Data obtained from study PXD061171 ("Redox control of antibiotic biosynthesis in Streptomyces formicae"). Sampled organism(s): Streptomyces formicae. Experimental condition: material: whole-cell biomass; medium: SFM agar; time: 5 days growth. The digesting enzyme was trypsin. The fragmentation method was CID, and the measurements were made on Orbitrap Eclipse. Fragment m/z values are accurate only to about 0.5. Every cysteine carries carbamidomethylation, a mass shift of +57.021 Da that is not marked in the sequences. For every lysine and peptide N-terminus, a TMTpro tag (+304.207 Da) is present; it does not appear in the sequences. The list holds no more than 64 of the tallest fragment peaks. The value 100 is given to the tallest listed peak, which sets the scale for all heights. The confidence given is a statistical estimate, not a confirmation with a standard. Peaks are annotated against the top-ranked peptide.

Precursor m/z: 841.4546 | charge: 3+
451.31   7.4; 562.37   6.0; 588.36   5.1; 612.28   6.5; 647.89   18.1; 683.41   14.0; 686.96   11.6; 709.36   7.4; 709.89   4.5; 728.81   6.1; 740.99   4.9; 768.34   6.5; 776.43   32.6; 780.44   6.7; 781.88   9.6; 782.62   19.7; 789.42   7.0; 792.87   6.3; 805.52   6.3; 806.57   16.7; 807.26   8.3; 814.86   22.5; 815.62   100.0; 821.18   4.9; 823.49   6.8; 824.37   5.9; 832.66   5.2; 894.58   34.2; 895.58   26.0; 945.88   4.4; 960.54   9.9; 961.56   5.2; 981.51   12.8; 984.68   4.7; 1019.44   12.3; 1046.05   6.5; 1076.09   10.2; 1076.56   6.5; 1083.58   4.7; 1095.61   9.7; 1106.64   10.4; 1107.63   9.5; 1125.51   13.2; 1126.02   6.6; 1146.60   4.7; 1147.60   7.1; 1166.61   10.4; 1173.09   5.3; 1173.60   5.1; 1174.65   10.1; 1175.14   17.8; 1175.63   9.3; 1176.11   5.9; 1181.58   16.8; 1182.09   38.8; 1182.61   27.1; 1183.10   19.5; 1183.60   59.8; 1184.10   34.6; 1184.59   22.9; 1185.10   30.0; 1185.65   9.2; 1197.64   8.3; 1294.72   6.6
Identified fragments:
  780.44 y6+
  894.58 y8+ +GG
  1106.64 y10+ +PD
  781.88 y13++ +WNR
  981.51 y17++
  562.37 b2+ +QE
  960.54 b6+
  1146.60 b7+ +W
  814.86 b11++
  1019.44 b15++
  1125.51 b17++ +LV
  1174.65 b18++ +V
  961.56 b6+ M+1
Shortlist: {"QELGVEWNRPDGGFFLVVR": "almost certain"}
Theoretical neutral mass: 2521.3402 Da; Protein's organism: Streptomyces formicae; Residues whose order the peaks leave open: Q1-E2, L3-E6, N8-R9, P10-D11, L16-V17